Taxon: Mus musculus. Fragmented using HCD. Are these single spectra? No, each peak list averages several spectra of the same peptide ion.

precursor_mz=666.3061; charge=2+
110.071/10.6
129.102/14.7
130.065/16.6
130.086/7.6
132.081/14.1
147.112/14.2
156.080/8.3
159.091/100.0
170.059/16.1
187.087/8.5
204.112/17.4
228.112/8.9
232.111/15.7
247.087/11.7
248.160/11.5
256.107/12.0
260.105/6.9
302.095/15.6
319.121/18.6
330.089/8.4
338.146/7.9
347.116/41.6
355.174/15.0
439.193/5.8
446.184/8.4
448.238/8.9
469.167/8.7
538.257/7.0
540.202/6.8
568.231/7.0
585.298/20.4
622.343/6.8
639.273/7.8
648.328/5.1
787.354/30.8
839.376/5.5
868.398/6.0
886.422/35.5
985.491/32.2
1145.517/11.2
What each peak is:
- 147.112: y1 +K
- 248.160: y2 +T
- 448.238: y4 +EA
- 585.298: y5 +H
- 787.354: y7 +SD
- 886.422: y8 +V
- 985.491: y9 +V
- 1145.517: y10 +C(cam)
- 347.116: b2 +WC(cam)
- 446.184: b3 +V
- 129.102: y1-H2O
- 130.086: y1-NH3
- 319.121: a2
- 232.111: internal C(cam)V-CO
- 260.105: internal C(cam)V
- 338.146: internal HEA
- 439.193: internal VSDH
- 469.167: internal SDHE
- 110.071: Imm-H
- 159.091: Imm-W
First choice: WC(cam)VVSDHEATK (almost certain)
Modified residues: carbamidomethylation on C2
Elemental formula: C57H86N16O19S
Intensity explained: 67%
Species: Mus musculus